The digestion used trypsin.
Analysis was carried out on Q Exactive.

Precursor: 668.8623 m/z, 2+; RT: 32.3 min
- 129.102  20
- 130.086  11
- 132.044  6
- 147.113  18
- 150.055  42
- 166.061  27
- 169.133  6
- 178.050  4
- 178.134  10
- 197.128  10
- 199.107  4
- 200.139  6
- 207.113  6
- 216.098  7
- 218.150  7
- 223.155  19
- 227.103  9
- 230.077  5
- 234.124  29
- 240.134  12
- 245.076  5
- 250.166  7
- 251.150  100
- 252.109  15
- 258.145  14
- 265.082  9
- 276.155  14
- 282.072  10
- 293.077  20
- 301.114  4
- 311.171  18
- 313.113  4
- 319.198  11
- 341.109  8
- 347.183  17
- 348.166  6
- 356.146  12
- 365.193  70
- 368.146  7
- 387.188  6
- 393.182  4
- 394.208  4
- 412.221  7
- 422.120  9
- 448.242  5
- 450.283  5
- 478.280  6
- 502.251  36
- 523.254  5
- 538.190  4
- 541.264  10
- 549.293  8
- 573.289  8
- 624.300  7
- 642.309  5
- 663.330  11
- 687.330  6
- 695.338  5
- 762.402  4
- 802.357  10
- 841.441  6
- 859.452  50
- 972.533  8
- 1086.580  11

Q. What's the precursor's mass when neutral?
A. (m/z − 1.00728) × 2 = 1335.710 Da.

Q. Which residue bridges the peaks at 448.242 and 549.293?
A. The peaks are 101.051 apart, matching threonine (T) with residue mass 101.048.

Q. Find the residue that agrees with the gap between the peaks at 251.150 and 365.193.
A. Gap of 114.043 observed, consistent with residue mass 114.043 for asparagine (N).

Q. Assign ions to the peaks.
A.
  147.113 y1 +K
  218.150 y2 +A
  319.198 y3 +T
  448.242 y4 +E
  549.293 y5 +T
  663.330 y6 +N
  762.402 y7 +V
  859.452 y8 +P
  972.533 y9 +I
  1086.580 y10 +N
  251.150 b2 +LH
  365.193 b3 +N
  478.280 b4 +I
  129.102 y1-H2O
  130.086 y1-NH3
  200.139 y2-H2O
  841.441 y8-H2O
  347.183 b3-H2O
  348.166 b3-NH3
  223.155 a2
  450.283 a4
  169.133 int PV-CO
  197.128 int PV
  216.098 int NT
  252.109 int HN
  311.171 int PVN
  412.221 int PVNT
  541.264 int PVNTE
  642.309 int PVNTET

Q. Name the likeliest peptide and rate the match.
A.
1. LHNIPVNTETAK	0.99

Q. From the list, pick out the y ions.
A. y1, y2, y3, y4, y5, y6, y7, y8, y9 and y10.